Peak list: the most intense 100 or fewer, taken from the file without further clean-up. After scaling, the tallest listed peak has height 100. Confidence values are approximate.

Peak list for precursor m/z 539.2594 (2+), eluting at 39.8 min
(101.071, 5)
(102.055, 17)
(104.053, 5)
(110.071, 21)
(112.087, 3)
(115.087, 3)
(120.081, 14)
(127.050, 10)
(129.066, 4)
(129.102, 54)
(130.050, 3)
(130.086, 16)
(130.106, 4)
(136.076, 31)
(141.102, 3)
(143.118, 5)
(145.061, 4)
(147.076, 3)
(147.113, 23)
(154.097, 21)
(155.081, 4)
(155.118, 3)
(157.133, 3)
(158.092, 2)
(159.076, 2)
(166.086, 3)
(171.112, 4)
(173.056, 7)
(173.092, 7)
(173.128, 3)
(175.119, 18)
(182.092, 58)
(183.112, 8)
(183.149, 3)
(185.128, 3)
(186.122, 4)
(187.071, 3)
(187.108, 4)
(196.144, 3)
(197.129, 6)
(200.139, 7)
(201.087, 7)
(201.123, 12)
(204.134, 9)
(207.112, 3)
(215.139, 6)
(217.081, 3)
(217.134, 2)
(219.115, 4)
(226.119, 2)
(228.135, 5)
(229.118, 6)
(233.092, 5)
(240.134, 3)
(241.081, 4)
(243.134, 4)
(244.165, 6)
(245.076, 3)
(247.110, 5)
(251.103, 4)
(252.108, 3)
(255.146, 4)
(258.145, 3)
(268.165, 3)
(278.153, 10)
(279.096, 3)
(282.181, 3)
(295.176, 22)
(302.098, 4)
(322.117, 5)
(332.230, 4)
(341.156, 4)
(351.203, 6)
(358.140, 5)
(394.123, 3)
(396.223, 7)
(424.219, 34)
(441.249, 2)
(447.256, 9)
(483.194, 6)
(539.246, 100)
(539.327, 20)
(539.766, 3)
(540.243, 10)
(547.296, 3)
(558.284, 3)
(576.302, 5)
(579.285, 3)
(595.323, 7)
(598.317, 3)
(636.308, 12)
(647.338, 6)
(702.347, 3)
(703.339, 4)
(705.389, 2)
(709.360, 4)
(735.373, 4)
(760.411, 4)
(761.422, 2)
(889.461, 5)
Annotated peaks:
  129.102 y1-H2O
  147.113 y1
  110.071 immonium H
  130.086 y1-NH3
  120.081 immonium F
  204.134 y2
  595.323 y5
  351.203 y3
  483.194 b5
  186.122 y2-H2O
  709.360 y6
  130.106 y1-H2O iso1
  187.108 y2-NH3
  147.076 a2
Interpretation: SSGHNPFFGK [secure, 99%]
Formula: C49H68N14O14; Share of listed intensity explained: 21%; Cleavages seen: 5 of 9; From protein: Protein DOP1B (DOP1B, Q9Y3R5); Position in protein: 840-849; Protein's organism: Homo sapiens

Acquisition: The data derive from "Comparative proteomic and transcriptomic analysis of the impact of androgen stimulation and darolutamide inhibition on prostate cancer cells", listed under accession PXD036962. Source species: Homo sapiens. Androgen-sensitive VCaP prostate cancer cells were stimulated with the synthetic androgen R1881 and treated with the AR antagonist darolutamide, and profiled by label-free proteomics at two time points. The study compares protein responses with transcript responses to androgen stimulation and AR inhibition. The sample: strain: VCaP; material: prostate cancer cell line. The sample was digested using trypsin. Precursors were fragmented using HCD; instrument: Q Exactive Plus.